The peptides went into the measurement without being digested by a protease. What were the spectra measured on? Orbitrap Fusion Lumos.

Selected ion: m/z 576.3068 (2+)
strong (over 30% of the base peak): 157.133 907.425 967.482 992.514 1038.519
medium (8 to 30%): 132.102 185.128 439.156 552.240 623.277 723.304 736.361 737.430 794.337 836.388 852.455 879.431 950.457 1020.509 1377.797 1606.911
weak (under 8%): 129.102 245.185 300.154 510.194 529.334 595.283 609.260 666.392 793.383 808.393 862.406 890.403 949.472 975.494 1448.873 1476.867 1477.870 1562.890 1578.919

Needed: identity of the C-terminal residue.
L/I, that is, leucine or isoleucine.

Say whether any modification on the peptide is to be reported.
No.

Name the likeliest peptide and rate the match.
1. IADDAHIGNLL (firm)

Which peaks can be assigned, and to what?
y1 +L: 132.10
y2 +L: 245.19
y5 +IGN: 529.33
y6 +H: 666.39
y7 +A: 737.43
y8 +D: 852.46
y9 +D: 967.48
y10 +A: 1038.52
b2 +IA: 185.13
b3 +D: 300.15
b6 +DAH: 623.28
b7 +I: 736.36
b8 +G: 793.38
b9 +N: 907.43
b10 +L: 1020.51
y9-H2O: 949.47
y9-NH3: 950.46
b9-NH3: 890.40
a2: 157.13
a6: 595.28
a9: 879.43
a10: 992.51
int. DDAH: 439.16